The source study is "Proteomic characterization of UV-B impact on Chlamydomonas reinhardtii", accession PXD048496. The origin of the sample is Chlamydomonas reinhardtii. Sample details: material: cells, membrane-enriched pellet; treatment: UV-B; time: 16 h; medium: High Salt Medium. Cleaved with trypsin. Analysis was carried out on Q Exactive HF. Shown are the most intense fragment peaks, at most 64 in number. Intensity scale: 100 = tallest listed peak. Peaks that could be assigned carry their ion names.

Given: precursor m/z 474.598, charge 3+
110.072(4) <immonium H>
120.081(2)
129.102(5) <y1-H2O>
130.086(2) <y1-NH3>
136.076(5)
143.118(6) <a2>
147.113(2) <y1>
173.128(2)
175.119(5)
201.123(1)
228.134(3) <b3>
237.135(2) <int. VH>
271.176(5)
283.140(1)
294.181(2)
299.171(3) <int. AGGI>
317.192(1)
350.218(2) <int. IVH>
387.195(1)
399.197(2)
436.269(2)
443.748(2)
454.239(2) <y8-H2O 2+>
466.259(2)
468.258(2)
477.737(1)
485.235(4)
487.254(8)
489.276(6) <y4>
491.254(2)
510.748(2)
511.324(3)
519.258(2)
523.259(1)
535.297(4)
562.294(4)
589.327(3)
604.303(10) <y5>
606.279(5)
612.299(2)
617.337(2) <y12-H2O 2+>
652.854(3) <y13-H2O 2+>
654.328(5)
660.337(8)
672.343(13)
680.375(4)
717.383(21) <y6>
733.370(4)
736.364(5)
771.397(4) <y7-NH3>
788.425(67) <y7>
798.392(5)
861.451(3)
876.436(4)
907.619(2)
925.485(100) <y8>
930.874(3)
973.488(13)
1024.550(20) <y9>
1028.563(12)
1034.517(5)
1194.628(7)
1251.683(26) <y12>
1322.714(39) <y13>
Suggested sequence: VAGGIVHALDREGK (confidence 99%)
Calculated mass: 1420.7787 Da
Share of listed intensity explained: 66%
Backbone bonds with an ion: 10 of 13
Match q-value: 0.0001
Protein: Coatomer subunit alpha (CHLRE_13g565850v5, A0A2K3CZA0)
Location: 576-589
Protein's organism: Chlamydomonas reinhardtii
Measured neutral mass: 1420.772 Da
Stretches of unproven order: G4-I5, R11-G13